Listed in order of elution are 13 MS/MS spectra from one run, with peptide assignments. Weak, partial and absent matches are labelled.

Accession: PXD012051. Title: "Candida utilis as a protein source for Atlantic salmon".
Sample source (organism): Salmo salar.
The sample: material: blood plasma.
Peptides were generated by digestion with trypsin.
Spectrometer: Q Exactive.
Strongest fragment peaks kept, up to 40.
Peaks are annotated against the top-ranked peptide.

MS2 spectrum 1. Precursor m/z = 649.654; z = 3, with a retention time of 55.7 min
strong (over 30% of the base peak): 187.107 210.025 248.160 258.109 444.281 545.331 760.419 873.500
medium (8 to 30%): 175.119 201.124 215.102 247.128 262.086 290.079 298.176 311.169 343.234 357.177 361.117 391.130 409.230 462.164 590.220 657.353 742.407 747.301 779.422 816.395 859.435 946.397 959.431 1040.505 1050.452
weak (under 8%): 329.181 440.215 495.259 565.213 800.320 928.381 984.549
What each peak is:
- y1 +R, 175.119
- y3 +PH, 409.230
- y7, 779.422
- y9 +C(+57.02)T, 1040.505
- b2 +DV, 215.102
- a2, 187.107
Possible peptides: {"DVVTDNFLC(+57.02)TGGKQPHR isolated at M+3": 0.75}

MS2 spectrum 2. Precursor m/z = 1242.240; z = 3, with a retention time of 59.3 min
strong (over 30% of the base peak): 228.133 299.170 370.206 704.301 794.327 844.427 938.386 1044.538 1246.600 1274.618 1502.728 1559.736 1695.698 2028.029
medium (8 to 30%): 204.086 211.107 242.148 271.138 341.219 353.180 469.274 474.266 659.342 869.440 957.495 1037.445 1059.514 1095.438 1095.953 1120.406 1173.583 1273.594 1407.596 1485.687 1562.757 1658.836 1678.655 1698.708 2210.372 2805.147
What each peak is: nothing assigned
Possible peptides: not identified

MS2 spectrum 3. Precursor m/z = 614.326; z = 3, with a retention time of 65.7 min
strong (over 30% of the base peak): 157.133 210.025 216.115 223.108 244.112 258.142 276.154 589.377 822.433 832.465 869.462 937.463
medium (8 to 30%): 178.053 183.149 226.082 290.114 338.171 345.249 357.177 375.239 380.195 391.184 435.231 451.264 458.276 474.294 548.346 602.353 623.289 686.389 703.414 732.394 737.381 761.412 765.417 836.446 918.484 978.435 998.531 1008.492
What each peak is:
- y3 +VVK, 345.249
- y4 +E, 474.294
- y5 +Q, 602.353
- y6 +Y, 765.417
- y7 +G, 822.433
- y8 +N(+0.98), 937.463
- y9 +A, 1008.492
- b3 +KFV, 375.239
- b5 +TL, 589.377
- b6 +N, 703.414
- b7 +E, 832.465
- b4-H2O, 458.276
- b6-NH3, 686.389
- LNE internal, 357.177
Possible peptides: {"KFVTLNEAN(+0.98)GYQEVVK isolated at M+1": 0.85}

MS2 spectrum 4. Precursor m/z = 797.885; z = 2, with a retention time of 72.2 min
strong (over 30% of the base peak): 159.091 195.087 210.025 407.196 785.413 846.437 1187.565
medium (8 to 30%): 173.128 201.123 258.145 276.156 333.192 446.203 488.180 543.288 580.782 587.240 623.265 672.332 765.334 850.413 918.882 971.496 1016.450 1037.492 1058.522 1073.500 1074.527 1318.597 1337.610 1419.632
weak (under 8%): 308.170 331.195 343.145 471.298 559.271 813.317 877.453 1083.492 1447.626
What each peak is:
- y2 +EK, 276.156
- y3 +M, 407.196
- y5 +SE, 623.265
- b5, 543.288
- b6 +E, 672.332
- b7 +L, 785.413
- b8 +W, 971.496
- b9 +S, 1058.522
- b10 +E, 1187.565
- b11 +M, 1318.597
- b12 +E, 1447.626
- y2-H2O, 258.145
- Imm-W, 159.091
Possible peptides: {"TLRGDELWSEMEK isolated at M+1": 0.99}

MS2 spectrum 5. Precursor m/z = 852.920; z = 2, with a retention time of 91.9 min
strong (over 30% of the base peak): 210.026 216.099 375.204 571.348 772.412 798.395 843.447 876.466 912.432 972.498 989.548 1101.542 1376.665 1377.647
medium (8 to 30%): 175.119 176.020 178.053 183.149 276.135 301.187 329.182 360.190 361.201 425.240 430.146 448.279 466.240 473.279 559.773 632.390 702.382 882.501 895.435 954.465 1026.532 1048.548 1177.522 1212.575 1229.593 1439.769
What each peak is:
- y1 +R, 175.119
- y2 +W, 361.201
- y6, 772.412
- y7 +A, 843.447
- y8 +E, 972.498
- y9 +E, 1101.542
- y10 +Q, 1229.593
- y11 +F, 1376.665
- b3 +SAG, 216.099
- b4 +I, 329.182
- y10-NH3, 1212.575
- a4, 301.187
Possible peptides: {"SAGIFQEEAPINSWR": 0.99}

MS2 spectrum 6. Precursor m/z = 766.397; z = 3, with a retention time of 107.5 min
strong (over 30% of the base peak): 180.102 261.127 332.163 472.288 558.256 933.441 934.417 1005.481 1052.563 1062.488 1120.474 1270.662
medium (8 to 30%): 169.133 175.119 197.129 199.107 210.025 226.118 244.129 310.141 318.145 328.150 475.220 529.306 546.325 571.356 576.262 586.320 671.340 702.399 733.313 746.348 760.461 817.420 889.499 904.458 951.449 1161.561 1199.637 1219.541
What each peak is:
- y1 +R, 175.119
- y4 +PSI, 472.288
- y5 +V, 571.356
- y6 +M, 702.399
- y7 +D, 817.420
- y8 +S, 904.458
Possible peptides: {"LQGTGSQAISFTVTSDMVPSIR isolated at M+2": 0.90}

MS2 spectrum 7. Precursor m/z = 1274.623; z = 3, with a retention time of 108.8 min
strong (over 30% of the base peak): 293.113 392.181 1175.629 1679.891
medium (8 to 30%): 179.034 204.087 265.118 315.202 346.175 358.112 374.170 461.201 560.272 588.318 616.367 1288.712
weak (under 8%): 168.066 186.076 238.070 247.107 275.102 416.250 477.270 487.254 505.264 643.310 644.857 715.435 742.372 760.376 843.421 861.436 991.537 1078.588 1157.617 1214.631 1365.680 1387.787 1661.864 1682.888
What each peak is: nothing assigned
Possible peptides: none found

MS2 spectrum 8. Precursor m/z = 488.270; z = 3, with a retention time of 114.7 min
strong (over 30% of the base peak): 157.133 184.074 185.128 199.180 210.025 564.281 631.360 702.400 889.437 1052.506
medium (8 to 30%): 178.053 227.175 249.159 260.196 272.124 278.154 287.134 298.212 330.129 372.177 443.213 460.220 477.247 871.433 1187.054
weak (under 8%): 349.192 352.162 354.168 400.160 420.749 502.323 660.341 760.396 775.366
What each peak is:
- y2 +MK, 278.154
- y3 +A, 349.192
- y4 +Q, 477.247
- y5 +S, 564.281
- y7 +T(-18.01)I, 760.396
- y8 +E, 889.437
- y9 +Y, 1052.506
- b2 +LL, 227.175
- b3 +A, 298.212
- y4-NH3, 460.220
- y6-NH3, 660.341
- y8-H2O, 871.433
- a2, 199.180
- LA-CO internal, 157.133
- LA internal, 185.128
- SQA internal, 287.134
Possible peptides: {"LLALYET(-18.01)ISQAMK": 0.65, "LLALYE(-18.01)TISQAMK": 0.25}
Too few site-determining ions to place the modification firmly.

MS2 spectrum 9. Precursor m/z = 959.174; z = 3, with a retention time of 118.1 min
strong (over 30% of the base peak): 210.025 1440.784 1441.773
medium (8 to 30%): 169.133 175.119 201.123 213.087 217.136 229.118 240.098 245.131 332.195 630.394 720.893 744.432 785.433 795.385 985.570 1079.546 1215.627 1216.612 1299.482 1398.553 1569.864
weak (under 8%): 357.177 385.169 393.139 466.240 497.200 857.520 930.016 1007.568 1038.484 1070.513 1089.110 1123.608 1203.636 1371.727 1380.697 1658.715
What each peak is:
- y1 +R, 175.119
- y6, 630.394
- y7 +N, 744.432
- y8 +I, 857.520
- y9 +Q, 985.570
- y13, 1441.773
- y14 +K, 1569.864
- y14 2+, 785.433
- y18 2+, 1007.568
- y19 2+ +Y, 1089.110
- y21 2+ +ND, 1203.636
- b2 +ID, 229.118
- a2, 201.123
- FAI internal, 332.195
- DLQ internal, 357.177
- NDY internal, 393.139
- DYFA internal, 497.200
Possible peptides: {"IDLQNDYFAIIKPETQ(+0.98)QINTVALAR": 0.80}

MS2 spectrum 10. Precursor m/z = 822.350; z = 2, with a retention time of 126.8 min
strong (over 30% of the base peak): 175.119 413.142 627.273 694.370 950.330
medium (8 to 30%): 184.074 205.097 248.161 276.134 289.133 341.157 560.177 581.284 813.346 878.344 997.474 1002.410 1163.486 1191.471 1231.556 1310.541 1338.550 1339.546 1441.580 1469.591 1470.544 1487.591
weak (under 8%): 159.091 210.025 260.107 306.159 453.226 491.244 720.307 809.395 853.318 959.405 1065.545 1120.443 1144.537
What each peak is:
- y1 +R, 175.119
- y2 +M, 306.159
- y3 +F, 453.226
- y5 +GA, 581.284
- y6 +L, 694.370
- y7 +D, 809.395
- y10 +FGM, 1144.537
- y11 +S, 1231.556
- y13 2+ +AD(+21.98), 720.307
- b2 +FG, 205.097
- b3 +A, 276.134
- b4 +D(+21.98), 413.142
- b9, 950.330
- b11 +LG, 1120.443
- b12 +A, 1191.471
- b13 +F, 1338.550
- b14 +M, 1469.591
- y2-NH3, 289.133
- a12, 1163.486
- a13, 1310.541
- a14, 1441.580
- parent-H2O 2+, 813.346
- b13 M+1, 1339.546
Possible peptides: {"FGADSFGMDLGAFMR with a sodium ion in place of a proton (+21.982 Da) (unlocalised)": 0.90}

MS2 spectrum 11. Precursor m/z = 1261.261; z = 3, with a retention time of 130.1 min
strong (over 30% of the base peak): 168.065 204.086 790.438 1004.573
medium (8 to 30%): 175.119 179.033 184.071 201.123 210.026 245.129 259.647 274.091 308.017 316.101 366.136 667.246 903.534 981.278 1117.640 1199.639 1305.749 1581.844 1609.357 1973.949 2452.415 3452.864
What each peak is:
- y1 +R, 175.119
- y7, 790.438
- y8 +I, 903.534
- y9 +T, 1004.573
- y10 +L, 1117.640
- y12 +ST, 1305.749
- y14 +EF, 1581.844
- b11 2+, 667.246
- y17-NH3, 1973.949
Possible peptides: {"MPC(+57.02)C(+57.02)QTTSTEHVPFLYMDEFSTLTISSVQLTR isolated at M+2": 0.90}

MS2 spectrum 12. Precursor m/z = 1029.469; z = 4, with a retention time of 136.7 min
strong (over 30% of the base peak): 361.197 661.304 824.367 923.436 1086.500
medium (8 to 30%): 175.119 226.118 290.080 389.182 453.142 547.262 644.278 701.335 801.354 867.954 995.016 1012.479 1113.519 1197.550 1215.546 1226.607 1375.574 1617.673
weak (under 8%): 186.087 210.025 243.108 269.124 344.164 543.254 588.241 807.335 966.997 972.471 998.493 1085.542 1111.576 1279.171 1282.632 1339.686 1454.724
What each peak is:
- y1 +R, 175.119
- y2 +W, 361.197
- y4 +GE, 547.262
- y5 +N, 661.304
- y6 +Y, 824.367
- y7 +V, 923.436
- y8 +Y, 1086.500
- y9 +E, 1215.546
- y10 +C(+57.02), 1375.574
- y13 +GGQ, 1617.673
- b18 2+, 972.471
- y5-NH3, 644.278
- y6-NH3, 807.335
- b3-H2O, 269.124
- b6-NH3, 588.241
- QG internal, 186.087
- PQ internal, 226.118
- GGQ internal, 243.108
- C(+57.02)E internal, 290.080
- PQY internal, 389.182
- C(+57.02)EY internal, 453.142
Possible peptides: {"GTQGFNILTGEFVDHVLDPQYYGGQC(+57.02)EYVYNGEWR isolated at M+3": 0.50, "GTQGFN(+0.98)ILTGEFVDHVLDPQYYGGQC(+57.02)EYVYNGEWR isolated at M+2": 0.30, "GTQGFNILTGEFVDHVLDPQ(+0.98)YYGGQC(+57.02)EYVYNGEWR isolated at M+2": 0.10}
Either deamidation, or the instrument picked a heavier isotope.

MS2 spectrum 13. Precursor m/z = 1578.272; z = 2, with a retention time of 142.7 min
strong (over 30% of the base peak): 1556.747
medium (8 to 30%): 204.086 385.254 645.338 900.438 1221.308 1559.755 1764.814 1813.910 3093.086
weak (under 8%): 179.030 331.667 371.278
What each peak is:
- y3 +PLR, 385.254
- y5 +ME, 645.338
- y14, 1556.747
- y17 +SAV, 1813.910
Possible peptides: {"EVNTLSDFGTLYSAVPGSNWEAAVMEPLR isolated at M+2": 0.60}